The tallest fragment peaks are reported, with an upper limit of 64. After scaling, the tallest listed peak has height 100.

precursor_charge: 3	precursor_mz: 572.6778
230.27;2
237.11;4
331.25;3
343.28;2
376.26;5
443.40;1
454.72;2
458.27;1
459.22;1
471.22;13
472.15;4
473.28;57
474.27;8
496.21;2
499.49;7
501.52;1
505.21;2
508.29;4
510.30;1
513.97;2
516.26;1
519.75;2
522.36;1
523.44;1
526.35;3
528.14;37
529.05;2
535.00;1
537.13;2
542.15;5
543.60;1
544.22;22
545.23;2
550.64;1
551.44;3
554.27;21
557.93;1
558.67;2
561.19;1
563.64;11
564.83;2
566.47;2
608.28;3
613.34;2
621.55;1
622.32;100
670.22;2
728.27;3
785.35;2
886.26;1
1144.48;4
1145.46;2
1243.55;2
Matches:
#1 [TMT6plex]-LLTLDTEEVPK[TMT6plex] (prob. 98%)
Modifications: a TMT 6/10/11-plex tag on the N-terminus and a TMT 6/10/11-plex tag on K11 | Elemental formula: C72[13C]8H136N14[15N]2O24 | Matched intensity: 59% | Bonds covered: 5 of 10 | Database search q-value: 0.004 | Protein match: Tetraspanin-18 (Tspan18, Q80WR1) | Observed mass: 1715.012 Da | Residues whose order the peaks leave open: L1-L4, D5-E7
Fragment assignments: 237.11: y2++, 376.26: y1+, 473.28: y2+, 474.27: y2+ isotope, 508.29: b7++, 554.27: y3-H2O+, 563.64: b8-H2O++, 622.32: b9++, 670.22: b4+, 1144.48: b8+, 1145.46: b8+ isotope, 1243.55: b9+

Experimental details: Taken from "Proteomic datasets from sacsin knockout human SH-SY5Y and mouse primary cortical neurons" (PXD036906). Source species: Mus musculus. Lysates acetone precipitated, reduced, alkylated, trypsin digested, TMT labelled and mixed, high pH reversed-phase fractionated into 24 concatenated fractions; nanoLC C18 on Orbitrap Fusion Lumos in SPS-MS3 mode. Digested with trypsin. For these spectra the fragmentation method was CID. Fragment masses are of low resolution, good to about 0.5 m/z.